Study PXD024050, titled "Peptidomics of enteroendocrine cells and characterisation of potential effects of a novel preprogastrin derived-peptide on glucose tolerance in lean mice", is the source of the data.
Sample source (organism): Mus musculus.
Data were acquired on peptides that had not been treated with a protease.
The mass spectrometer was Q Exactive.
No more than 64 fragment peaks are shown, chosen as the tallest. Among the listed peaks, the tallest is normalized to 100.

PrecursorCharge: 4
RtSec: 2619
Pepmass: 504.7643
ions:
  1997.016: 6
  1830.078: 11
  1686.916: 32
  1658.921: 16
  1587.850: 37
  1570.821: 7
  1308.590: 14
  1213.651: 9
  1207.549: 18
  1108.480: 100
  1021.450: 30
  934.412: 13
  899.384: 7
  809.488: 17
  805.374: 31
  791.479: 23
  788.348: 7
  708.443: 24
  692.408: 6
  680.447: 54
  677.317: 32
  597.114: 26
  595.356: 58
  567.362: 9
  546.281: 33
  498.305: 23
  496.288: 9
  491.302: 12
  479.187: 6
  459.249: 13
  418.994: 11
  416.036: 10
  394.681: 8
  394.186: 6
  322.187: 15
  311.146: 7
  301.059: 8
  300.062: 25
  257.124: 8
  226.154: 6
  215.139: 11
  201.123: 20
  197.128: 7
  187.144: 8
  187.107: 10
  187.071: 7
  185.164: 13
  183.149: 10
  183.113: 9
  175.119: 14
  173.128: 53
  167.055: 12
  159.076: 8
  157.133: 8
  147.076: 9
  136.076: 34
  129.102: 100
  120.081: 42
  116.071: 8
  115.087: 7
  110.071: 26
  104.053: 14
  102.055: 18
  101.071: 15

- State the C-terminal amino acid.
  That is arginine (R).

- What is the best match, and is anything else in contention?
  VLREPITVSSEQMSHFR
Match probability: 0.99

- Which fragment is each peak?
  {"101.071": "Imm-Q", "102.055": "Imm-E", "104.053": "Imm-M", "110.071": "Imm-H", "120.081": "Imm-F", "173.128": "int(TV-CO)", "175.119": "y1", "183.113": "int(TV-H2O)", "185.164": "a2", "187.107": "int(VS)", "187.144": "int(IT-CO)", "197.128": "int(IT-H2O)", "201.123": "int(TV)", "215.139": "int(IT)", "322.187": "y2", "394.186": "y6-H2O^2", "394.681": "y6-NH3^2", "459.249": "y3", "496.288": "int(LREP)", "498.305": "b4", "546.281": "y4", "567.362": "a5", "595.356": "b5", "677.317": "y5", "680.447": "a6", "708.443": "b6", "788.348": "y6-NH3", "791.479": "b7-H2O", "805.374": "y6", "809.488": "b7", "934.412": "y7", "1021.450": "y8", "1108.480": "y9", "1207.549": "y10", "1308.590": "y11"}

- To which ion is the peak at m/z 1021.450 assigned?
  Ion: y8. m/z: 1021.450. Corresponds to the last 8 residues (SEQMSHFR), charge 1+.